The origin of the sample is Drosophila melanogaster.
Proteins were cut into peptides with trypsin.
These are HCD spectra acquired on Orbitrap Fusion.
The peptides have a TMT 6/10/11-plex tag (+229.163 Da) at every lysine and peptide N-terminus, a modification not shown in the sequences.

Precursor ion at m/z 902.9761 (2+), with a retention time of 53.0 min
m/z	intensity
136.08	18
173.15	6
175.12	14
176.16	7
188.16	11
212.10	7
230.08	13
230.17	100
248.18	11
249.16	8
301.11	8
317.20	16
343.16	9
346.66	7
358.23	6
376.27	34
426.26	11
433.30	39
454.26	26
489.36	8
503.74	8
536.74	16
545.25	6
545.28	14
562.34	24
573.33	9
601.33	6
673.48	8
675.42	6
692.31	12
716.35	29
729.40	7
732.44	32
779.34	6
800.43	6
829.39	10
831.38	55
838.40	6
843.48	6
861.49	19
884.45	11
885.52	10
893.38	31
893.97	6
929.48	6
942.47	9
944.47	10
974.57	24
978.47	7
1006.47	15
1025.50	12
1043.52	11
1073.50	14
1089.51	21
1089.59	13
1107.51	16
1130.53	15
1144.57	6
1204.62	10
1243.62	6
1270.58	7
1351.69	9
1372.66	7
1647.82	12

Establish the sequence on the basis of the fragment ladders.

Since the precursor at m/z 902.9761 has charge 2+, its neutral mass is 1803.938 Da.

y ladder (C-terminus first), start = water + proton (19.018):
y1 376.27: +357.25 = K(+229.16)
y2 433.30: +57.03 = G
y3 562.34: +129.04 = E
y4 675.42: +113.08 = L/I
y5 732.44: +57.02 = G
y6 861.49: +129.05 = E
y7 974.57: +113.08 = L/I
y8 1089.59: +115.02 = D
y9 1204.62: +115.03 = D
y10 1351.69: +147.07 = F
Delta mass, final y ion to intact peptide (MH+): 453.25 = tentatively H + S, after taking off the terminal +229.16, order unknown

b ladder, starting at 1.007 for a proton, read from the N-terminus:
b1 317.20: +316.19 = S with the terminal +229.16
b2 454.26: +137.06 = H
b3 601.33: +147.07 = F
b4 716.35: +115.02 = D
b5 831.38: +115.03 = D
b6 944.47: +113.09 = L/I
b7 1073.50: +129.03 = E
b8 1130.53: +57.03 = G
b9 1243.62: +113.09 = L/I
b10 1372.66: +129.04 = E
Remainder from the last b ion to MH+ minus water: 414.27 = tentatively G + K(+229.16), order unknown

The matched peptide is SHFDDIEGIEGK, calculated mass 1803.941 Da. The ladders do not distinguish L from I.

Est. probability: 0.99
Fragment assignments: 230.17: intact tag; 831.38: b5; 433.30: y2; 376.27: y1; 732.44: y5; 716.35: b4; 454.26: b2; 974.57: y7; 562.34: y3; 861.49: y6; 317.20: b1; 1130.53: b8; 1073.50: b7; 1089.59: y8; 426.26: a2; 944.47: b6; 1204.62: y9; 1351.69: y10; 573.33: a3; 1372.66: b10; 675.42: y4; 1243.62: b9; 601.33: b3; 843.48: y6-H2O; 893.97: parent-H2O²⁺